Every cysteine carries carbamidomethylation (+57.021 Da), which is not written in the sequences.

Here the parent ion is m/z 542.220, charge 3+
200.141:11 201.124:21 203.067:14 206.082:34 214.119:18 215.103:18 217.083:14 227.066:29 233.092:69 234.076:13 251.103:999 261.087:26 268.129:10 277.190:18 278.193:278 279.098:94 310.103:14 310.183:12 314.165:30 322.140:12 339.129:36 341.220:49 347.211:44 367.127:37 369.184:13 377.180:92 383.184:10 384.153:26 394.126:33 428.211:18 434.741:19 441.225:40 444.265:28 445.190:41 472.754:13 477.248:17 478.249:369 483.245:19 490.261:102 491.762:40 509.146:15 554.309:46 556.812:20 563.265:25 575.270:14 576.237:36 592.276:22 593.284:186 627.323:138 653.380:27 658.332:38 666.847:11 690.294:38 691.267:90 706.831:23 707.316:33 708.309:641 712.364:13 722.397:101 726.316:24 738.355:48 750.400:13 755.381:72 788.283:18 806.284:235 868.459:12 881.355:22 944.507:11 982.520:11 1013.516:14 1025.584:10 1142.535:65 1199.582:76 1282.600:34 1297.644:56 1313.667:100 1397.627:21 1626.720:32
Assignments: y(3) +SDR 377.18; y(4) +I 490.26; y(5) +H 627.32; y(5)++ 314.17; y(6) +Q 755.38; y(7) +L 868.46; y(7)++ 434.74; y(8) +N 982.52; y(8)++ 491.76; y(9) +C 1142.54; y(10) +G 1199.58; y(6)-NH3 738.36; y(6)-H2O++ 369.18; y(8)-NH3++ 483.25; y(9)-NH3++ 563.27; y(11)-H3PO4 1282.60; y(12)-H3PO4 1397.63; b(2)-H2O 227.07; a(2) 217.08
Suggested sequence: EDT[Phospho]GCNLQHISDR
Confidence: high, 99%
PTMs: phosphorylation on T3
Elemental formula: C60H98N21O28PS
Theoretical neutral mass: 1623.6348 Da
From protein: Cyclin-Y (CCNY, Q8ND76)
Protein's organism: Homo sapiens
Precursor neutral mass: 1623.638 Da

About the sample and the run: The sample under study is from Homo sapiens. The digesting enzyme was trypsin. Instrument: Q Exactive HF-X. These are deconvoluted peaks, so an ion of higher charge, the precursor included, can appear at its 1+ m/z.